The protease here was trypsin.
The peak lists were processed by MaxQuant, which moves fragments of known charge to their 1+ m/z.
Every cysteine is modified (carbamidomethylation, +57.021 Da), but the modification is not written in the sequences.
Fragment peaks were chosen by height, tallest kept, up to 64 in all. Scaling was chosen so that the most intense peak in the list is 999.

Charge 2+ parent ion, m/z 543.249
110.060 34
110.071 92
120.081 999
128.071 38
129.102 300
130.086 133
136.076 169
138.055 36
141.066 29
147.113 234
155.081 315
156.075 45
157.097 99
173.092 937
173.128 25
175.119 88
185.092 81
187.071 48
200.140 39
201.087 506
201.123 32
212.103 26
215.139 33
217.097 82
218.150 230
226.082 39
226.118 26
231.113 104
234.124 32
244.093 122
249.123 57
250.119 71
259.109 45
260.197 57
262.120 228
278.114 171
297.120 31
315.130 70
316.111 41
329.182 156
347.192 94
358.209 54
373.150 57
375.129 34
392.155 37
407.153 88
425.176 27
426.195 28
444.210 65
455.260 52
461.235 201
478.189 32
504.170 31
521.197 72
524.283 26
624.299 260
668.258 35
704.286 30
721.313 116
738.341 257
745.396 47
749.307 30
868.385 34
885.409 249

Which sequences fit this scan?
{"AEFNYNEAK": "99%"}

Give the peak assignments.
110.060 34 unassigned
110.071 92 unassigned
120.081 999 imm F
128.071 38 unassigned
129.102 300 y1-H2O+
130.086 133 y1-NH3+
136.076 169 imm Y
138.055 36 unassigned
141.066 29 unassigned
147.113 234 y1+
155.081 315 unassigned
156.075 45 unassigned
157.097 99 unassigned
173.092 937 a2+
173.128 25 unassigned
175.119 88 unassigned
185.092 81 unassigned
187.071 48 unassigned
200.140 39 y2-H2O+
201.087 506 b2+
201.123 32 y2-NH3+
212.103 26 unassigned
215.139 33 unassigned
217.097 82 unassigned
218.150 230 y2+
226.082 39 int NE-H2O
226.118 26 unassigned
231.113 104 unassigned
234.124 32 int FN-CO
244.093 122 int NE
249.123 57 unassigned
250.119 71 int NY-CO
259.109 45 unassigned
260.197 57 unassigned
262.120 228 int FN
278.114 171 int NY
297.120 31 int NEA-H2O
315.130 70 int NEA
316.111 41 unassigned
329.182 156 y3-H2O+
347.192 94 y3+
358.209 54 unassigned
373.150 57 unassigned
375.129 34 unassigned
392.155 37 int NYN
407.153 88 int YNE
425.176 27 unassigned
426.195 28 unassigned
444.210 65 y4-NH3+
455.260 52 unassigned
461.235 201 y4+
478.189 32 unassigned
504.170 31 unassigned
521.197 72 int NYNE
524.283 26 unassigned
624.299 260 y5+
668.258 35 unassigned
704.286 30 unassigned
721.313 116 y6-NH3+
738.341 257 y6+
745.396 47 unassigned
749.307 30 unassigned
868.385 34 y7-NH3+
885.409 249 y7+

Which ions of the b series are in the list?
b2.

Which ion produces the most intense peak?
m/z 120.081 = imm F; the immonium ion of phenylalanine.